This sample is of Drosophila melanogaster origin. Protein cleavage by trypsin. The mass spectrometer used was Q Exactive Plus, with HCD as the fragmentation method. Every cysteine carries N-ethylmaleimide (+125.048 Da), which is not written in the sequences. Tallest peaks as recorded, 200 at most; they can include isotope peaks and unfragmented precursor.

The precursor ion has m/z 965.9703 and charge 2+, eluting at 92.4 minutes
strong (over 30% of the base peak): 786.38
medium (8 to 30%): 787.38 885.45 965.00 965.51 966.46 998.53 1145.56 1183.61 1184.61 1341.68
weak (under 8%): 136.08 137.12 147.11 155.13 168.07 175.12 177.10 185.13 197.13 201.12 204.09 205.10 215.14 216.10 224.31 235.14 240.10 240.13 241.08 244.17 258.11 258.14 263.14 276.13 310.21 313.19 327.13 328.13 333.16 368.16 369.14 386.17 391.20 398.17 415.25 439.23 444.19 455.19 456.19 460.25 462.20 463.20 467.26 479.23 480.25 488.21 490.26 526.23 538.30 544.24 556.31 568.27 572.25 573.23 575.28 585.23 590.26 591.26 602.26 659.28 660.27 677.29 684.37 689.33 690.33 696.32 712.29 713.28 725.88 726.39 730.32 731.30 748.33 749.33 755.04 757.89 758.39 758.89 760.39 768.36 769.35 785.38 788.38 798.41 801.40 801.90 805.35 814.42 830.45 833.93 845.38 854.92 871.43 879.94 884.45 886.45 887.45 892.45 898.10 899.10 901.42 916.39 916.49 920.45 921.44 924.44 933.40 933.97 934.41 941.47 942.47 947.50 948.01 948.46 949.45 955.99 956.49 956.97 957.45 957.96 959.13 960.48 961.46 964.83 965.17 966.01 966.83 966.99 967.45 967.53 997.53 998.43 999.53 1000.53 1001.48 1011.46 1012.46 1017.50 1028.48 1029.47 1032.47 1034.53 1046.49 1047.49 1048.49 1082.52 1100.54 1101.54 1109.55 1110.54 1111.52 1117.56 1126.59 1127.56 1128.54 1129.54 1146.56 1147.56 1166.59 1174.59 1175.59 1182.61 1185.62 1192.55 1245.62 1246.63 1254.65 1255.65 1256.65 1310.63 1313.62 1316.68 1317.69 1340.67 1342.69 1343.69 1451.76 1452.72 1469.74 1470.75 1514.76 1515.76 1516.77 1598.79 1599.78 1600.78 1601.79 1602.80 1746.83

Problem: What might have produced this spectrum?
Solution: GFQEQSAGQLVPNDFQR[+10.0083]
Confidence: almost certain

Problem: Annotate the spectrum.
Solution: 185.13 -> y1+, 313.19 -> y2+, 460.25 -> y3+, 575.28 -> y4+, 689.33 -> y5+, 786.38 -> y6+, 885.45 -> y7+, 998.53 -> y8+, 1126.59 -> y9+, 1183.61 -> y10+, 1254.65 -> y11+, 1341.68 -> y12+, 1469.74 -> y13+, 1598.79 -> y14+, 205.10 -> b2+, 333.16 -> b3+, 462.20 -> b4+, 590.26 -> b5+, 677.29 -> b6+, 748.33 -> b7+, 805.35 -> b8+, 1046.49 -> b10+, 1145.56 -> b11+, 1166.59 -> y10-NH3+, 1452.72 -> y13-NH3+, 854.92 -> y15-H2O++, 444.19 -> b4-H2O+, 572.25 -> b5-H2O+, 573.23 -> b5-NH3+, 659.28 -> b6-H2O+, 730.32 -> b7-H2O+, 731.30 -> b7-NH3+, 1028.48 -> b10-H2O+, 1029.47 -> b10-NH3+, 1127.56 -> b11-H2O+, 1128.54 -> b11-NH3+, 177.10 -> a2+, 1117.56 -> a11+, 956.97 -> p-H2O++, 957.45 -> p-NH3++, 197.13 -> int(VP), 216.10 -> int(QS), 240.10 -> int(QE-H2O), 258.11 -> int(QE), 276.13 -> int(FQ), 310.21 -> int(LVP), 327.13 -> int(PND), 368.16 -> int(QEQ-H2O), 386.17 -> int(QEQ), 602.26 -> int(PNDFQ), 463.20 -> b4+ M+1, 591.26 -> b5+ M+1, 690.33 -> y5+ M+1, 749.33 -> b7+ M+1, 787.38 -> y6+ M+1, 788.38 -> y6+ M+2, 886.45 -> y7+ M+1, 887.45 -> y7+ M+2, 957.96 -> p-NH3++ M+1, 999.53 -> y8+ M+1, 1000.53 -> y8+ M+2, 1047.49 -> b10+ M+1, 1048.49 -> b10+ M+2, 1129.54 -> b11-NH3+ M+1, 1146.56 -> b11+ M+1, 1147.56 -> b11+ M+2, 1184.61 -> y10+ M+1, 1185.62 -> y10+ M+2, 1255.65 -> y11+ M+1, 1256.65 -> y11+ M+2, 1342.69 -> y12+ M+1, 1343.69 -> y12+ M+2, 1470.75 -> y13+ M+1